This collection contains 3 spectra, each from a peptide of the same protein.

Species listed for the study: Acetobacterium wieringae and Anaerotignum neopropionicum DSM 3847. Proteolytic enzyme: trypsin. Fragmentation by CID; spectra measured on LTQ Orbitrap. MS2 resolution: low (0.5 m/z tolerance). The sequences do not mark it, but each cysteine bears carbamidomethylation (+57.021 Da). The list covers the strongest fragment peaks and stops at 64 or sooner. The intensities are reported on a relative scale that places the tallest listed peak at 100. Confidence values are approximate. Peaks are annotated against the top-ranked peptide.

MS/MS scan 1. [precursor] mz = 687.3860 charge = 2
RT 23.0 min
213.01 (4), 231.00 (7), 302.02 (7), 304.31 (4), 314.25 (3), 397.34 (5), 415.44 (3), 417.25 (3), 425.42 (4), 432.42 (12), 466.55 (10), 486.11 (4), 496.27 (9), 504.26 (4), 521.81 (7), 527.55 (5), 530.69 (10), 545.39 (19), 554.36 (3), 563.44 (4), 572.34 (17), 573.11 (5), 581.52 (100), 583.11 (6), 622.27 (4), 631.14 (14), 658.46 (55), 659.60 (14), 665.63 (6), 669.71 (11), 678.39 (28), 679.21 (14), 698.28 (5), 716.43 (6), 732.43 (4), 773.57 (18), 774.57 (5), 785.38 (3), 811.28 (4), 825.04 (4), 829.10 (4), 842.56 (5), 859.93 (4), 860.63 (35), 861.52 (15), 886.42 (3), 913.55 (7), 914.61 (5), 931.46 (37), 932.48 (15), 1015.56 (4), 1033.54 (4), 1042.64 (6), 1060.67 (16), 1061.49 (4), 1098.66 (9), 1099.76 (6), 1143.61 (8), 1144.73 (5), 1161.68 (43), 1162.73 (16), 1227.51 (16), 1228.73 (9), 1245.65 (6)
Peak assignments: 432.42 [y3 +REK], 545.39 [y4 +L], 658.46 [y5 +I], 773.57 [y6 +D], 860.63 [y7 +S], 931.46 [y8 +A], 466.55 [y8^2+], 1060.67 [y9 +E], 530.69 [y9^2+], 1161.68 [y10 +T], 581.52 [y10^2+], 631.14 [y11^2+ +V], 314.25 [b3 +LVT], 716.43 [b7], 1098.66 [b10 +ILR], 1227.51 [b11 +E], 842.56 [y7-18], 913.55 [y8-18], 1042.64 [y9-18], 1143.61 [y10-18], 572.34 [y10-18^2+], 425.42 [b4-18], 496.27 [b5-18], 698.28 [b7-18], 678.39 [p-18^2+], 659.60 [y5 M+1], 774.57 [y6 M+1], 861.52 [y7 M+1], 932.48 [y8 M+1], 1061.49 [y9 M+1], 1099.76 [b10 M+1], 1162.73 [y10 M+1]
Putative IDs:
- LVTEASDILREK: near certain, 99%

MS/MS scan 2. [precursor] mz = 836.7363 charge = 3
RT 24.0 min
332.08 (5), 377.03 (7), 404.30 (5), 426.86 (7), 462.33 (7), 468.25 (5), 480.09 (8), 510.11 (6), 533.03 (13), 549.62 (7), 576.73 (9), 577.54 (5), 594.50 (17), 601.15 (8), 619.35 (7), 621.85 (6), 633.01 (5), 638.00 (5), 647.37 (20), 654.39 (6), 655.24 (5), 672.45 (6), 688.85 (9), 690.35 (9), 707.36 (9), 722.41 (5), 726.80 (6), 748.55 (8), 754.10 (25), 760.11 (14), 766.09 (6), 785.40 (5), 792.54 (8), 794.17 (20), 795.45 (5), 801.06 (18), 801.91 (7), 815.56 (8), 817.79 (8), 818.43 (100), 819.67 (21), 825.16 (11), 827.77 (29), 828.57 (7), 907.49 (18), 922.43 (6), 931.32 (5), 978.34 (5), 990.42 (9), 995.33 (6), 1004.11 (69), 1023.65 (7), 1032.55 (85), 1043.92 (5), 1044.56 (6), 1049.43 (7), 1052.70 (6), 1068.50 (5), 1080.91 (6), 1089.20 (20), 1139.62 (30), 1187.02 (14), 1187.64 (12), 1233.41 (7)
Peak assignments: 404.30 [y3 +NDR], 533.03 [y4 +E], 647.37 [y5 +N], 794.17 [y6 +M(ox)], 907.49 [y7 +I], 978.34 [y8 +A], 1049.43 [y9 +A], 1004.11 [y18^2+], 1032.55 [y19^2+ +G], 688.85 [y19^3+], 1089.20 [y20^2+ +I], 1139.62 [y21^2+ +T], 760.11 [y21^3+], 332.08 [b3 +VMT], 766.09 [b15^2+], 817.79 [y14-18^2+], 754.10 [y13-18^2+ or y21-18^3+]
Putative IDs:
- VMTIGPAGEKLSQM(ox)AAIM(ox)NENDR: near certain, 99%

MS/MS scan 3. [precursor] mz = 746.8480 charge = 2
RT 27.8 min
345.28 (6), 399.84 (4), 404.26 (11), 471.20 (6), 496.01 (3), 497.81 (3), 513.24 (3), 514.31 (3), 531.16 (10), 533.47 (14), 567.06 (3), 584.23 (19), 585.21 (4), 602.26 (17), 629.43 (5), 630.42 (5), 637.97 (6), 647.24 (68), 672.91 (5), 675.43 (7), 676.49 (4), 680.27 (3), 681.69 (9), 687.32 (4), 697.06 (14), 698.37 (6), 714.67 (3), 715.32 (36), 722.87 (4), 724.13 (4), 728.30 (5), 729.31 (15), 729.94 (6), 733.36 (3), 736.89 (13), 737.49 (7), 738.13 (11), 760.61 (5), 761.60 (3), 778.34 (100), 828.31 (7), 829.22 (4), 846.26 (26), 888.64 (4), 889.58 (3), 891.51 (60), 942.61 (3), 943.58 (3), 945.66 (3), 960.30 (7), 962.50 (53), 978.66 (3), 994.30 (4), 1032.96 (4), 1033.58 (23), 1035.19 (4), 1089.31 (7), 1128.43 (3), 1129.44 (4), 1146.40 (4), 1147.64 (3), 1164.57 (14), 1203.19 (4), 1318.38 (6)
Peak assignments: 404.26 [y3 +NDR], 533.47 [y4 +E], 647.24 [y5 +N], 778.34 [y6 +M], 891.51 [y7 +I], 962.50 [y8 +A], 1033.58 [y9 +A], 1164.57 [y10 +M], 531.16 [b5], 602.26 [b6 +A], 715.32 [b7 +I], 846.26 [b8 +M], 960.30 [b9 +N], 1146.40 [y10-18], 513.24 [b5-18], 514.31 [b5-17], 584.23 [b6-18], 698.37 [b7-17], 828.31 [b8-18], 687.32 [a7]
Putative IDs:
- LSQMAAIMNENDR: near certain, 99%

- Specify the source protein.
  Aldehyde ferredoxin oxidoreductase family protein (FXB42_01365, A0A5D0WVH4, Acetobacterium wieringae).

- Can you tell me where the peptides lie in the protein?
  LVTEASDILREK (141-152), VMTIGPAGEKLSQMAAIMNENDR (158-180), LSQMAAIMNENDR (168-180).

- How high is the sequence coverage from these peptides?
  6% of the sequence (35 out of 599 residues).